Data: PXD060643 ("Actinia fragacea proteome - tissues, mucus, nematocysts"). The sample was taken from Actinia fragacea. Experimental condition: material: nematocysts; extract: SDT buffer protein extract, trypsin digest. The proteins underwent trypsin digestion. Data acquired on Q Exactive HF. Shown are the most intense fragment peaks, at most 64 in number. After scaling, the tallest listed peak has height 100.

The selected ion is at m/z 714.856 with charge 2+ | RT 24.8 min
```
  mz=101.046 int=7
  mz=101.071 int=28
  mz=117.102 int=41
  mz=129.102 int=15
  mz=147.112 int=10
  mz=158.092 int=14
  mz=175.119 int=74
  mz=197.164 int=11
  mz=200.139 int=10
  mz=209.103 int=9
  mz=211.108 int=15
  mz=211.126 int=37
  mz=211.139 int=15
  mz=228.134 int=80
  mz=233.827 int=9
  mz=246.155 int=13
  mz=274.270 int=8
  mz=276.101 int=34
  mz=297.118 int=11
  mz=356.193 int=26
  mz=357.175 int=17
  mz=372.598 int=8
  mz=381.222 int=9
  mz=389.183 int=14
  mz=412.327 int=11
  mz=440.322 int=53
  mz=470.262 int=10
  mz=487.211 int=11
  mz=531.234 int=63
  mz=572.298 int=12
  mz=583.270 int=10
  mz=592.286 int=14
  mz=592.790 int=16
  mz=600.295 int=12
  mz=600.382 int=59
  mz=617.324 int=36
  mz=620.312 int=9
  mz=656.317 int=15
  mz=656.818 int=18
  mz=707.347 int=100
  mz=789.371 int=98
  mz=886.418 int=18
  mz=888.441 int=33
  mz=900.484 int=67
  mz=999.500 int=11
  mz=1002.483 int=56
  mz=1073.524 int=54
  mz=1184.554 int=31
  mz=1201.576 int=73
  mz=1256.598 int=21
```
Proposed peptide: VQQANVGDEEIAR - confident
Mods: none; Elemental formula: C58H97N19O23; Calculated monoisotopic mass: 1427.7005 Da; Bonds covered: 8 of 12; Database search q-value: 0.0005
Annotation: 789.371 (y7); 228.134 (b2); 175.119 (y1); 1201.576 (y11); 1002.483 (y9); 1073.524 (y10); 617.324 (y5); 888.441 (y8); 1184.554 (y11-NH3); 101.071 (Imm-Q); 356.193 (b3); 656.818 (y12-H2O++ isotope); 592.790 (y11-H2O++ isotope); 656.317 (y12-H2O++); 211.108 (b2-NH3); 592.286 (y11-H2O++); 158.092 (y1-NH3); 246.155 (y2); 600.295 (y5-NH3); 200.139 (a2)